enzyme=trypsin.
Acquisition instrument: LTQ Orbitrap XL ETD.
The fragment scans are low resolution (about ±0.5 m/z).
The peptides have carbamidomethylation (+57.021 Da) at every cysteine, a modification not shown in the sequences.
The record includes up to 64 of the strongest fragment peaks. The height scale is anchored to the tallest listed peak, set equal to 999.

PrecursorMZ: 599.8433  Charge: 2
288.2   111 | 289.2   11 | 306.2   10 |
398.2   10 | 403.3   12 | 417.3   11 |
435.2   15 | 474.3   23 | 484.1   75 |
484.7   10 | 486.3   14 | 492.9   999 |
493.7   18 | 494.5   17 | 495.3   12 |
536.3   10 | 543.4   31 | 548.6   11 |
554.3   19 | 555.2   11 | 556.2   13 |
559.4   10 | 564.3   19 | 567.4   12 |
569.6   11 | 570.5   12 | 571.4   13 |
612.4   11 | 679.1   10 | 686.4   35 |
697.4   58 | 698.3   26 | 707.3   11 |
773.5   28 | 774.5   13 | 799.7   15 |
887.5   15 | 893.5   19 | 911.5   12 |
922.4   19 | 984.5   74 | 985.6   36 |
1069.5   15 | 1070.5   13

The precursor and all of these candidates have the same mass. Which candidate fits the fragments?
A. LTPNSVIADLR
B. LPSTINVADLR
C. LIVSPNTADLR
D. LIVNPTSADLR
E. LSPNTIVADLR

The answer is A. The counts of b and y ions that match are 11 for A, 6 for B, 6 for C, 6 for D and 6 for E.

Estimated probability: 99%
Peak labels: y_2 = 288.2 | y_4 = 474.3 | y_6 = 686.4 | y_7 = 773.5 | y_9 = 984.5 | y_9^2 = 492.9 | y_10^2 = 543.4 | a_7 = 697.4 | y_7+i = 774.5 | y_9+i = 985.6